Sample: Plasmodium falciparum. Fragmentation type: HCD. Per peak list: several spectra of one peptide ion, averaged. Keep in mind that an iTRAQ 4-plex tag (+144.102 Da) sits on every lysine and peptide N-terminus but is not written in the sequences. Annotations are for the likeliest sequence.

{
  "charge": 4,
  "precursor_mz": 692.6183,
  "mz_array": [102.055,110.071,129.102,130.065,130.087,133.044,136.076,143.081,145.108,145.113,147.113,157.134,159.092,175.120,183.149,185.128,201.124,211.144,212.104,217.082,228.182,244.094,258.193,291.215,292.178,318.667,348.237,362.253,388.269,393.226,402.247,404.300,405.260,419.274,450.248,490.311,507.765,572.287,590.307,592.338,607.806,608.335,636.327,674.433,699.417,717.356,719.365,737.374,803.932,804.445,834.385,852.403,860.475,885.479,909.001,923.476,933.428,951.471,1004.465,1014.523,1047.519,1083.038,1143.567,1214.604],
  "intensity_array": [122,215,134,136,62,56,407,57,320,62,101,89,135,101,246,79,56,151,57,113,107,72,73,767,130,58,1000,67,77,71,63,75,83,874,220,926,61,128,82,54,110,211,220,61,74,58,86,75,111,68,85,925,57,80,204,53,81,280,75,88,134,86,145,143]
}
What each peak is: 291.215: y1 +K, 348.237: y2 +G, 419.274: y3 +A, 490.311: y4 +A, 674.433: y6 +AI, 803.932: y13++, 860.475: y14++ +L, 909.001: y15++ +P, 292.178: b1 +F, 393.226: b2 +T, 450.248: b3 +G, 636.327: b4 +W, 737.374: b5 +T, 852.403: b6 +D, 951.471: b7 +V, 1047.519: b16++, 1083.038: b17++ +A, 719.365: b5-H2O, 834.385: b6-H2O, 608.335: a4, 923.476: a7, 143.081: int AA, 157.134: int AI-CO, 183.149: int PL-CO, 185.128: int AI, 201.124: int LS, 211.144: int PL, 217.082: int TD, 402.247: int EK, 699.417: int PLSEK, 102.055: imm(E), 159.092: imm(W), 145.108: intact tag, 804.445: y13++ M+1
Leading candidate: FTGWTDVPLSEKGEEEAIAAGK
ID confidence: confident
Not ruled out: -
Chemical formula: C116[13C]9H195N28[15N]3O39
Theoretical neutral mass: 2766.4441 Da
Order not shown by the fragments: S10-E16